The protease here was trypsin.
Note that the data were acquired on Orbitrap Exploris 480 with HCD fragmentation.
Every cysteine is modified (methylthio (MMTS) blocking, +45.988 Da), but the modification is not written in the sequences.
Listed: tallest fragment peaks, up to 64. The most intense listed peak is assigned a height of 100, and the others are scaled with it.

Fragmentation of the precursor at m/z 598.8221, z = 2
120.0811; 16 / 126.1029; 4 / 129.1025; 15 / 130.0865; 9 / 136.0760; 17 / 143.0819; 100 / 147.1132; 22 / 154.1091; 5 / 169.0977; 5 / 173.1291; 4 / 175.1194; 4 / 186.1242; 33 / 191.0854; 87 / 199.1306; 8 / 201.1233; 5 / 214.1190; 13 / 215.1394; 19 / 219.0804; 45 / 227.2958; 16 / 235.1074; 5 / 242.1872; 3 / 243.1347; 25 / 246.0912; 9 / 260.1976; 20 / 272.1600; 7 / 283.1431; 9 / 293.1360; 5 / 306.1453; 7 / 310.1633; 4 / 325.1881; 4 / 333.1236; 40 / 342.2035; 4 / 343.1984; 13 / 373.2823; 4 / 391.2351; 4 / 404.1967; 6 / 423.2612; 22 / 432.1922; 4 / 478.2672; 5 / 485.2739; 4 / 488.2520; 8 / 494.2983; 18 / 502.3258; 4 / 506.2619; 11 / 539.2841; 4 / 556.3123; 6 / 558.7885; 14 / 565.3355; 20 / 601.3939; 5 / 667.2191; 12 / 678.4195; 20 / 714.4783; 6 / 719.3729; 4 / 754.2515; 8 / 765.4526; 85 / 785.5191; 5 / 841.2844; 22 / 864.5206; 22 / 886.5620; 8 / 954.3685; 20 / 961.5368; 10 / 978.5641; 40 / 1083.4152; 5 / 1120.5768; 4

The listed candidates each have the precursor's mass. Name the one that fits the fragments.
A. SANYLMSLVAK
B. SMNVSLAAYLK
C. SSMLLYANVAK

Best fit: B
Per candidate, the matched b and y ions number 1 for A, 12 for B and 1 for C.

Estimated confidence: 0.99
Interpreted peaks: y1-18 at 129.10 | y1-17 at 130.09 | immonium Y at 136.08 | int(AA) at 143.08 | y1 at 147.11 | int(SL-28) at 173.13 | int(NV-28) at 186.12 | a2 at 191.09 | int(SL) at 201.12 | int(NV) at 214.12 | b2 at 219.08 | int(AY) at 235.11 | y2-18 at 242.19 | int(MN) at 246.09 | y2 at 260.20 | int(SLA) at 272.16 | int(AAY) at 306.15 | b3 at 333.12 | int(SLAA) at 343.20 | a4 at 404.20 | y3 at 423.26 | b4 at 432.19 | y4 at 494.30 | y5 at 565.34 | y6 at 678.42 | y7 at 765.45 | y8 at 864.52 | y9-17 at 961.54 | y9 at 978.56